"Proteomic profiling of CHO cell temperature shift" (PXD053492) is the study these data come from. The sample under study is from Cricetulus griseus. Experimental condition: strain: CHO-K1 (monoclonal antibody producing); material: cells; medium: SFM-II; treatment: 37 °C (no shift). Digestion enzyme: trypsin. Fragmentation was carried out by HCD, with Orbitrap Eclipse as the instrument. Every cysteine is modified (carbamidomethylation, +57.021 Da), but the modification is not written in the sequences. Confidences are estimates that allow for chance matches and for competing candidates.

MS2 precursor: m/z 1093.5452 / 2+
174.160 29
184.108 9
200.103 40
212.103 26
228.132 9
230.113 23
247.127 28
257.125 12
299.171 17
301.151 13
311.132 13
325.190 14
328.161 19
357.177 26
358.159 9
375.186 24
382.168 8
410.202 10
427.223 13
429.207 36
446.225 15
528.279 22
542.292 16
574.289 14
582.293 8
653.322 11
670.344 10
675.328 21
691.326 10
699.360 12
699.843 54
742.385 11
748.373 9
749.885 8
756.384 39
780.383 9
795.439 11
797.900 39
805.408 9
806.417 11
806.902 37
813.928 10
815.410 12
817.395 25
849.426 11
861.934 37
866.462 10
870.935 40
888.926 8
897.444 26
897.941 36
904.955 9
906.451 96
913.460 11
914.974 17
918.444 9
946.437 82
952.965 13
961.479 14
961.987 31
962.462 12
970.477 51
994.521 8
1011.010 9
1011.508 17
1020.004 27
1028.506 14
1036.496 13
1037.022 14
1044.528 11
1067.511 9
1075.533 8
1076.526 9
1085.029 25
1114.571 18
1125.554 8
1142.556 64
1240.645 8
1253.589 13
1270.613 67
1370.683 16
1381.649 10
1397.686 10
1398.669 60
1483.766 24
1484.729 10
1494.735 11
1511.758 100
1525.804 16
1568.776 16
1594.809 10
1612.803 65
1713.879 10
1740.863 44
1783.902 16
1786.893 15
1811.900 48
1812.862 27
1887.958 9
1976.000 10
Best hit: NPSTNFREPVQQLTQAQVE, firm
Modifications: none | Chemical formula: C93H148N28O33 | Theoretical neutral mass: 2185.0764 Da | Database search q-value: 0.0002 | Precursor neutral mass: 2185.076 Da | Order taken from the database: N1-P2, N5-F6, P9-V10
Annotation:
247.127: y2 +VE
375.186: y3 +Q
446.225: y4 +A
574.289: y5 +Q
675.328: y6 +T
1044.528: y9 +QQL
1240.645: y11 +PV
1525.804: y13 +RE
1786.893: y15 +NF
1887.958: y16 +T
212.103: b2 +NP
817.395: b7
946.437: b8 +E
1142.556: b10 +PV
1270.613: b11 +Q
1398.669: b12 +Q
699.843: b12^2
1511.758: b13 +L
756.384: b13^2
1612.803: b14 +T
806.902: b14^2
1740.863: b15 +Q
870.935: b15^2
1811.900: b16 +A
906.451: b16^2
970.477: b17^2 +Q
1020.004: b18^2 +V
357.177: y3-H2O
358.159: y3-NH3
382.168: b4-H2O
1253.589: b11-NH3
1381.649: b12-NH3
691.326: b12-NH3^2
1494.735: b13-NH3
1594.809: b14-H2O
797.900: b14-H2O^2
861.934: b15-H2O^2
897.444: b16-H2O^2
897.941: b16-NH3^2
961.479: b17-H2O^2
1011.010: b18-H2O^2
1011.508: b18-NH3^2
184.108: a2
918.444: a8
1370.683: a12
1483.766: a13
1783.902: a16
1085.029: prec-NH3^2
200.103: internal-QA
228.132: internal-VQ
230.113: internal-TQ
257.125: internal-QQ
299.171: internal-AQV
301.151: internal-TQA
328.161: internal-QAQ
429.207: internal-TQAQ
961.987: b17-H2O^2 isotope